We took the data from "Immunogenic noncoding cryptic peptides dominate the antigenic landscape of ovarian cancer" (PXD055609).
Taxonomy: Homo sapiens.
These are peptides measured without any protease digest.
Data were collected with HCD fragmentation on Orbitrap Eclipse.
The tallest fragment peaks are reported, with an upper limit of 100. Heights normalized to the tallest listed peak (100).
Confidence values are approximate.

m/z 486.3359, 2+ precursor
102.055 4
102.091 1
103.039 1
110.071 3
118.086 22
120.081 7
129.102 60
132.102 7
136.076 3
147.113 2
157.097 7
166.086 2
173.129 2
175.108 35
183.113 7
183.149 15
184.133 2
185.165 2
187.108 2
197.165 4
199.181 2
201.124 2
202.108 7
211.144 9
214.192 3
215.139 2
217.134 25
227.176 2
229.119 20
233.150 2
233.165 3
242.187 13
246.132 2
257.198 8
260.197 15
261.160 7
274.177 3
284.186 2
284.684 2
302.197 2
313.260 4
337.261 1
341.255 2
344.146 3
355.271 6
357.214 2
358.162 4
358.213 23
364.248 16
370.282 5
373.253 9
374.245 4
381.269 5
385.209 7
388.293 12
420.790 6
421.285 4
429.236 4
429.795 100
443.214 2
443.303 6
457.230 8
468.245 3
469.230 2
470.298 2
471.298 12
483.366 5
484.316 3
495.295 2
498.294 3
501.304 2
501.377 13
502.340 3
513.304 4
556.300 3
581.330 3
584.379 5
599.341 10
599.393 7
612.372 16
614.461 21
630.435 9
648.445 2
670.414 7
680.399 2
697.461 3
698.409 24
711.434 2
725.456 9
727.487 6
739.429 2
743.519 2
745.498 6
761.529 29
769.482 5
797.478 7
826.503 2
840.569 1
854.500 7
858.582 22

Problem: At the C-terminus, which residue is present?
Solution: Leucine or isoleucine (L/I)

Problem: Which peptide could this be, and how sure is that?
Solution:
- IPFLLKKL (confident, 99%)

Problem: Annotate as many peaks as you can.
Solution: 120.08 = imm F, 132.10 = y1, 183.15 = a2, 211.14 = b2, 260.20 = y2, 358.21 = b3, 370.28 = y3-H2O, 374.25 = internal FLL, 381.27 = y6²⁺, 388.29 = y3, 420.79 = b7²⁺, 421.29 = y7-NH3²⁺, 429.80 = y7²⁺, 443.30 = a4, 471.30 = b4, 483.37 = y4-H2O, 501.38 = y4, 502.34 = internal FLLK, 584.38 = b5, 599.39 = internal PFLLK, 614.46 = y5, 727.49 = internal PFLLKK, 761.53 = y6, 840.57 = b7, 858.58 = y7
Probably co-isolated: KILEDVVGV, charge 2, m/z 486.29; its peaks: 118.09 = y1, 175.11 = y2, 242.19 = b2, 274.18 = y3, 355.27 = b3, 484.32 = b4, 599.34 = b5, 698.41 = b6, 797.48 = b7, 854.50 = b8